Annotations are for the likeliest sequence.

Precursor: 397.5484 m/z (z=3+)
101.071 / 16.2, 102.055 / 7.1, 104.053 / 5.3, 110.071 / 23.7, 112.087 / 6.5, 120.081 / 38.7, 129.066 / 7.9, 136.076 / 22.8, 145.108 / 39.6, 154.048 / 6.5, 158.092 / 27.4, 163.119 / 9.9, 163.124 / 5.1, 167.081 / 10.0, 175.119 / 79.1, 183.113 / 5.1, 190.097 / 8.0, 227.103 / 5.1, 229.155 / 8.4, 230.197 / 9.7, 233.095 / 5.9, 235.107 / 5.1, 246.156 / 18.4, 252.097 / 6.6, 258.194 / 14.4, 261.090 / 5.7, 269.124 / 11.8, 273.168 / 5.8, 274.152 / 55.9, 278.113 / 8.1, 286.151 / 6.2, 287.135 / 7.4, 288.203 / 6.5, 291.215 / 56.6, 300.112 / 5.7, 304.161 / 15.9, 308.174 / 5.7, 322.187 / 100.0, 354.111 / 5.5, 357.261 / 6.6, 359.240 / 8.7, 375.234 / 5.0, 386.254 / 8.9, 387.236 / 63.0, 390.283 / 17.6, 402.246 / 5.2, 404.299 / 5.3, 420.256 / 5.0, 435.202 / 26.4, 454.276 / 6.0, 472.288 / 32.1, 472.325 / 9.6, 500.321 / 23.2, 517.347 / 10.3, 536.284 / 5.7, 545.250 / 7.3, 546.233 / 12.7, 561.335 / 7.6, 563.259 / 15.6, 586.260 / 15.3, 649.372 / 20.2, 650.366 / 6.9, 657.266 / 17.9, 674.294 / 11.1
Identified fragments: 175.119 is y1 | 304.161 is y2 | 435.202 is y3 | 563.259 is y4 | 274.152 is b1 | 387.236 is b2 | 500.321 is b3 | 158.092 is y1-NH3 | 286.151 is y2-H2O | 287.135 is y2-NH3 | 545.250 is y4-H2O | 546.233 is y4-NH3 | 674.294 is y5-NH3 | 246.156 is a1 | 359.240 is a2 | 472.325 is a3 | 101.071 is imm Q | 102.055 is imm E | 104.053 is imm M | 112.087 is imm R-NH3 | 145.108 is whole tag
ID: [+144.1021]-ELLQQMER
Estimated probability: 99%
Theoretical neutral mass: 1189.6247 Da; Bond coverage: 7 of 7; Protein match: Glutathione S-transferase LANCL1 (Lancl1, O89112); Location: 42-49; Neutral mass: 1189.623 Da; Order not shown by the fragments: none

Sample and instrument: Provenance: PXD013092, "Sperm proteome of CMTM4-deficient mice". The specimen is from Mus musculus. Experimental condition: material: sperm; itraq mix: Cmtm4 knockout and wild type. The peptides result from digestion with trypsin. The instrument used was Q Exactive.